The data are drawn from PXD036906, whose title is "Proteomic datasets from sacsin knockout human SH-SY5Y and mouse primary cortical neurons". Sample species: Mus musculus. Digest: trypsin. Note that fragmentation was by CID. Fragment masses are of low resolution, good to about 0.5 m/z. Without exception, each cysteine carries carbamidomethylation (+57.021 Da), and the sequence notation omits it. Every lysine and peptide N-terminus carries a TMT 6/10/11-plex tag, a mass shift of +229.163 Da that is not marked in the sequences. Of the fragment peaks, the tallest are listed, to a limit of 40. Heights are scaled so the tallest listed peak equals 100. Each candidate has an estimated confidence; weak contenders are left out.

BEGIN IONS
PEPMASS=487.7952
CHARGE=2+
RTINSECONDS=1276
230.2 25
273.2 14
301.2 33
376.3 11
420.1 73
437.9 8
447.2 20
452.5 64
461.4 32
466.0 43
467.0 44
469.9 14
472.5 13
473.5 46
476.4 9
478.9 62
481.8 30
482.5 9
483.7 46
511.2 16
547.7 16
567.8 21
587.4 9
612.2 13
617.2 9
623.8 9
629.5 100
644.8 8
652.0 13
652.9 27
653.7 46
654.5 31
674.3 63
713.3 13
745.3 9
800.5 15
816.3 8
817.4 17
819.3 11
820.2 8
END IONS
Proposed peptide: APITTSR
How sure: probable, 95%
Modifications: only the fixed ones; Calculated monoisotopic mass: 973.5759 Da; Share of listed intensity explained: 23%; Bonds covered: 5 of 6; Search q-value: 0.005; Source protein: Synaptotagmin-4 (Syt4, P40749); Species: Mus musculus; Order not shown by the fragments: P2-I3
Fragment matches:
- 674.3: y6
- 478.9: prec-H2O++
- 301.2: b1
- 447.2: y4-NH3
- 511.2: b3
- 800.5: b6
- 273.2: a1
- 612.2: b4
- 713.3: b5